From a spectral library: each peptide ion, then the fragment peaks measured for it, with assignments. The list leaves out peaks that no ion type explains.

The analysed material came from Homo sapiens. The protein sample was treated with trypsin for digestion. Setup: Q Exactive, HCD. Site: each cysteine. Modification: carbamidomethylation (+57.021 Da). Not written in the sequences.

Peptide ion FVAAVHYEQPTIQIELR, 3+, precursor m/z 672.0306
175.119 45 y1
219.149 100 a2
242.149 31 internal-VAA
247.144 34 b2
288.202 32 y2
341.218 24 internal-VAAV
379.208 25 internal-AAVH
417.245 13 y3
530.332 17 y4
658.390 31 y5
771.479 30 y6
969.575 45 y8
1045.517 13 b9
1226.662 17 y10
1389.732 23 y11
Confidence: near certain, 99%